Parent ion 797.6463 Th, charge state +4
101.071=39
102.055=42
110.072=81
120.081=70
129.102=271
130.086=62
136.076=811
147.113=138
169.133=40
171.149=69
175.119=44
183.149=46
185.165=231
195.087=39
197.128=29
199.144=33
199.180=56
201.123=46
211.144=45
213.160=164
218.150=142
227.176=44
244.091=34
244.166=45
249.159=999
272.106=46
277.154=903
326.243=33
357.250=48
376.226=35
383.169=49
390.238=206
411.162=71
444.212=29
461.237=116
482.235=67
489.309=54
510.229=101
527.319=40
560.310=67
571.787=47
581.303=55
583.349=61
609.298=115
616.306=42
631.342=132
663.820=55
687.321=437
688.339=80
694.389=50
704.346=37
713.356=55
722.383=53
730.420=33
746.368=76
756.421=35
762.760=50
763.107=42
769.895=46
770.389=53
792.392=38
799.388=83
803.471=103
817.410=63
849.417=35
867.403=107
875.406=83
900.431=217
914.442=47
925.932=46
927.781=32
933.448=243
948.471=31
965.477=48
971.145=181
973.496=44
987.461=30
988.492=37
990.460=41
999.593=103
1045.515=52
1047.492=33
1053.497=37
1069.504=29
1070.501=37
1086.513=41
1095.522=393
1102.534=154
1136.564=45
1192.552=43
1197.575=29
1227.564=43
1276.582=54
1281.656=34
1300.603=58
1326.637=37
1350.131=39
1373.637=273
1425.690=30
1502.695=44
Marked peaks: {"102.055": "immonium E", "110.072": "immonium H", "129.102": "y1-H2O", "130.086": "y1-NH3", "136.076": "immonium Y", "147.113": "y1", "171.149": "VV-CO internal", "183.149": "PL-CO internal", "185.165": "IV-CO internal", "195.087": "GH internal", "199.144": "VV internal", "199.180": "LI-CO internal", "201.123": "y2-NH3", "211.144": "PL internal", "213.160": "IV internal", "218.150": "y2", "227.176": "LI internal", "244.091": "NE internal", "249.159": "a2", "272.106": "PC[Propionamide] internal", "277.154": "b2", "326.243": "LIV internal", "390.238": "b3", "411.162": "TDGH internal", "444.212": "y4-NH3", "461.237": "y4", "489.309": "b4", "560.310": "y5", "631.342": "y6", "687.321": "y13^2", "746.368": "y7", "770.389": "b14-H2O^2", "867.403": "y24^3", "875.406": "y8", "900.431": "y25^3", "925.932": "y17^2", "933.448": "y26^3", "971.145": "y27^3", "988.492": "y9", "990.460": "y18^2", "1045.515": "y10", "1086.513": "y20-H2O^2", "1095.522": "y20^2", "1102.534": "y11", "1192.552": "y22^2", "1276.582": "y12", "1300.603": "y24^2", "1350.131": "y25^2", "1373.637": "y13", "1502.695": "y14"}
Likeliest peptide: YLIVVTDGHPLEGYKEPC[Propionamide]GGLEDAVNEAK, probability 0.90
PTMs: propionamide on C18
Calculated monoisotopic mass: 3186.5543 Da
Error: +0.6 ppm
Explained intensity: 76%
Cleavages seen: 21 of 28
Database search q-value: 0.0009
Taxon: Mus musculus
Neutral mass: 3186.556 Da
Order not shown by the fragments: Y1-L2, T6-D7, G8-H9, P10-L11, G13-K15, N26-E27

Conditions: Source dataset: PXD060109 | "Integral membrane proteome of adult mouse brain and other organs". This sample is of Mus musculus origin. Conditions of this sample: genotype: wild type; material: intestine; extract: integral membrane fraction (carbonate-extracted); time: adult. Peptides were produced with trypsin as the protease.